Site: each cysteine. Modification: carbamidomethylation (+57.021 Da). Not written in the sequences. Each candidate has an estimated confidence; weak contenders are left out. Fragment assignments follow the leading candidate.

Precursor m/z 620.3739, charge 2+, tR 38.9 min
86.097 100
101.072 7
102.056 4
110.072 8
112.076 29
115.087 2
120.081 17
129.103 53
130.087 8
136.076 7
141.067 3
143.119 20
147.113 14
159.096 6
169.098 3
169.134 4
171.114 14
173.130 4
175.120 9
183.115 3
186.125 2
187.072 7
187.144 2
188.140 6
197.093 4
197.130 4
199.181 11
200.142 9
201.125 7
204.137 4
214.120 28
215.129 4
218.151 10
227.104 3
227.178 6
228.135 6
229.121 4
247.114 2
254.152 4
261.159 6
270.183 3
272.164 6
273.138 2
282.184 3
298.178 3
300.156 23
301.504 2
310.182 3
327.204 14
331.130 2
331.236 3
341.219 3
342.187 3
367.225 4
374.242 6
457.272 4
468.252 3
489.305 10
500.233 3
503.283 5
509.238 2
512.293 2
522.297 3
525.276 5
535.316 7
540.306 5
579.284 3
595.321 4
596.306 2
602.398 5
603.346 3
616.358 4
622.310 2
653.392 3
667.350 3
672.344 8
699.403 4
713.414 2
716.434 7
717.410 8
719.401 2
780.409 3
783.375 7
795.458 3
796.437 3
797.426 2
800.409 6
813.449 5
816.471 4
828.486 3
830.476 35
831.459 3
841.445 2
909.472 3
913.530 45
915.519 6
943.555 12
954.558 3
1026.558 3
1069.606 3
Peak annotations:
147.113: y1
204.137: y2
261.159: y3
374.242: y4
503.283: y5
616.358: y6
717.410: y7
816.471: y8
913.530: y9
457.272: y9 2+
1069.606: y10
535.316: y10 2+
171.114: b2
327.204: b3
129.103: y1-H2O
130.087: y1-NH3
186.125: y2-H2O
699.403: y7-H2O
310.182: b3-NH3
143.119: a2
228.135: int. LGG
298.178: int. PVT
300.156: int. ELG
540.306: int. PVTLE
653.392: int. PVTLEL
86.097: Imm-L/I
102.056: Imm-E
Suggested sequence: GIK[+27.9949]PVTLELGGK, 90%
Elemental formula: C56H98N14O17; Calculated mass: 1238.7234 Da; Error: +7.9 ppm; Matched intensity: 48%; Cleavages seen: 10 of 11; Organism: Homo sapiens; Observed mass: 1238.733 Da; Stretches of unproven order: G1-I2

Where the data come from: Species: Homo sapiens. FFPE sections deparaffinized (xylene, ethanol series), lysed/reduced/alkylated at 99°C, trypsin digested, C18 desalted; EASY-nLC 1200 C18 75 min gradient on Q Exactive HF-X, DDA, HCD. Conditions of this sample: material: kidney biopsy, formalin-fixed paraffin-embedded; clinical group: focal segmental glomerulosclerosis (children). Protease: trypsin. MS2 fragmentation method: HCD.